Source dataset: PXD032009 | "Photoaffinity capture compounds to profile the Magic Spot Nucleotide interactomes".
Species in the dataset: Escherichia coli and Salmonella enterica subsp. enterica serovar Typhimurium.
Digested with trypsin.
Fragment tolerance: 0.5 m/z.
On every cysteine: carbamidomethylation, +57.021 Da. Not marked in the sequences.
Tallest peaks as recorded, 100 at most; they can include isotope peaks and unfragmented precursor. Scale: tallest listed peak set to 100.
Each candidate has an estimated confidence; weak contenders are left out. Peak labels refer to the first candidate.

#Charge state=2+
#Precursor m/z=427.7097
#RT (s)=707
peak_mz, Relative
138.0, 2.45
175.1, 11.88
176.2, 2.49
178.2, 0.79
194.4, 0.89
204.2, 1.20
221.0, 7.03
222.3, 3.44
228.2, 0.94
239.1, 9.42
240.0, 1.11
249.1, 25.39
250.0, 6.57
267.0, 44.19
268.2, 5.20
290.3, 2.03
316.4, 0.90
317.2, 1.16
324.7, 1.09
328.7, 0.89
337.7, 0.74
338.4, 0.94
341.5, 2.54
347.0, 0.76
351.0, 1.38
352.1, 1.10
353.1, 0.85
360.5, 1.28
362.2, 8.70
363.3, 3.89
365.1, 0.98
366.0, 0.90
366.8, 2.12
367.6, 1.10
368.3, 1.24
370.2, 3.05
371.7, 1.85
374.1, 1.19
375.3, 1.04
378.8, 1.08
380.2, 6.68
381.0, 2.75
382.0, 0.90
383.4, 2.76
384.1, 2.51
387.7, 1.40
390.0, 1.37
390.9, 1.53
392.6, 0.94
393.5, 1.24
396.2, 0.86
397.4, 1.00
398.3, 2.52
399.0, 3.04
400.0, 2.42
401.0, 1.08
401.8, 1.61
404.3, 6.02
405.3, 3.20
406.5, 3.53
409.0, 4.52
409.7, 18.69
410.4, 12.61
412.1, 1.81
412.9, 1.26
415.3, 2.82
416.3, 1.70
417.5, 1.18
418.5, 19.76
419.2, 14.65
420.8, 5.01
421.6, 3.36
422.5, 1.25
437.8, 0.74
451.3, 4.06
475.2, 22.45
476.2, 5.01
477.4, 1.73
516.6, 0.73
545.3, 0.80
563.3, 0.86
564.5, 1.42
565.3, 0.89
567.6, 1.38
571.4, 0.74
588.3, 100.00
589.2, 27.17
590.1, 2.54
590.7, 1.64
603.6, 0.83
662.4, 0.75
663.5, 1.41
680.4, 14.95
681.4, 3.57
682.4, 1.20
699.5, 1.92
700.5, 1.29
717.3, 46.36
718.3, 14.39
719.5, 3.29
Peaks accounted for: y1 at 175.1; y2 at 290.3; y3 at 404.3; y4 at 475.2; y5 at 588.3; y6 at 717.3; b2 at 267.0; b3 at 380.2; b4 at 451.3; b6 at 680.4; b2-H2O at 249.1; b3-H2O at 362.2; a2 at 239.1; precursor-H2O++ at 418.5; y4 isotope at 476.2; y5 isotope at 589.2; b6 isotope at 681.4; y6 isotope at 718.3
Peptide: HELANDR
Match probability: 99%
Lower-ranked matches: none close
Formula: C34H55N13O13
Calculated mass: 853.4042 Da
Mass error: +0.7 ppm
Backbone bonds with an ion: 6 of 6
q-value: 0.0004
Precursor neutral mass: 853.405 Da